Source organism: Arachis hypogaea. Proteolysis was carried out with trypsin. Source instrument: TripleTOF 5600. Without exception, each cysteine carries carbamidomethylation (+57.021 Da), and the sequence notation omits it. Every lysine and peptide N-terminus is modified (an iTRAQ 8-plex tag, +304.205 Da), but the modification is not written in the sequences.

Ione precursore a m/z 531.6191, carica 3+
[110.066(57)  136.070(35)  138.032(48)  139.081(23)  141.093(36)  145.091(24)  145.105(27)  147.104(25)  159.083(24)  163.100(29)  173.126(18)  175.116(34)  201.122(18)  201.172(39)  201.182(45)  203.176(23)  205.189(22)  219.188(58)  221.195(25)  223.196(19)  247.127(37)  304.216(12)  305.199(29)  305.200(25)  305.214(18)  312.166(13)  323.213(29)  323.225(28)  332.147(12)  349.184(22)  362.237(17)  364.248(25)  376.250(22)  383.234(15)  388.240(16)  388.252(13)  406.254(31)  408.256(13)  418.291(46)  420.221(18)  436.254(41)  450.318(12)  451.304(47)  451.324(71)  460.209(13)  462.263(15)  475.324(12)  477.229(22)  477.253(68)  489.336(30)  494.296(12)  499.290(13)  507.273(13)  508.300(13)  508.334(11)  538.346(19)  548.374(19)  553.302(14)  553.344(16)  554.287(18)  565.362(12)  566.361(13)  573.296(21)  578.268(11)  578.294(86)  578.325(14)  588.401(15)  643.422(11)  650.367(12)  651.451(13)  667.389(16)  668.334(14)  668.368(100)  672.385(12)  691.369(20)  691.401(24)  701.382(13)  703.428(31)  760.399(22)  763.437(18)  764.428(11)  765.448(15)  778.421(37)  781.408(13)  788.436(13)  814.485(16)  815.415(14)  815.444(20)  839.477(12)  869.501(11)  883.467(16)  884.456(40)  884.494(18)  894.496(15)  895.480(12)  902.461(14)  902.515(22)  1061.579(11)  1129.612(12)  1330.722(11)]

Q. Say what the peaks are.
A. 175.116 y1 | 349.184 y3 | 420.221 y4 | 578.294 y6 | 691.369 y7 | 778.421 y8 | 406.254 b1 | 668.368 b3 | 815.415 b4 | 902.461 b5 | 460.209 y5-NH3 | 760.399 y8-H2O | 884.456 b5-H2O | 305.214 whole tag

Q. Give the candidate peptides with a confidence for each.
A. TFDFSLTGASSR, probability 0.99